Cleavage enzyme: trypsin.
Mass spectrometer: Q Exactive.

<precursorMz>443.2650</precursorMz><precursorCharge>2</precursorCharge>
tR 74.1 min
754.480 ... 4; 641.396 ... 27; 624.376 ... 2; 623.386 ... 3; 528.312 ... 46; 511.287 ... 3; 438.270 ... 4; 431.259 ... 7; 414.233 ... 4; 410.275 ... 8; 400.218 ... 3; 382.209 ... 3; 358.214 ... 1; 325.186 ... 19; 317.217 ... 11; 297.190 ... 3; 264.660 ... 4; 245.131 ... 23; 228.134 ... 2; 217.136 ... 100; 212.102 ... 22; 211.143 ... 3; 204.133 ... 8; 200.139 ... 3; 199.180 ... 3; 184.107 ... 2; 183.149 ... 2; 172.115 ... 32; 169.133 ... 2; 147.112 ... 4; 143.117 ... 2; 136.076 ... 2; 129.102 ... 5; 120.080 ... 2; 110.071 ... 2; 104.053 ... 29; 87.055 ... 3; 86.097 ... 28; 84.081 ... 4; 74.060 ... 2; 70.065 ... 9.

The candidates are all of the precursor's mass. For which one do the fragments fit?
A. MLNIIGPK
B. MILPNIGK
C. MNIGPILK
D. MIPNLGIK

B fits best. The b and y ion matches total 4 for A, 10 for B, 2 for C and 5 for D.

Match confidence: 0.99
Assigned peaks: Imm-P 70.065; Imm-K-NH3 84.081; Imm-L/I 86.097; Imm-N 87.055; Imm-M 104.053; y1-H2O+ 129.102; y1+ 147.112; internal-LP-CO 183.149; internal-PN-CO 184.107; internal-NI-CO 200.139; y2+ 204.133; internal-LP 211.143; internal-PN 212.102; a2+ 217.136; internal-NI 228.134; b2+ 245.131; y5++ 264.660; y3+ 317.217; internal-LPN 325.186; b3+ 358.214; internal-PNIG 382.209; y4-NH3+ 414.233; y4+ 431.259; internal-ILPN 438.270; y5-NH3+ 511.287; y5+ 528.312; y6+ 641.396; y7+ 754.480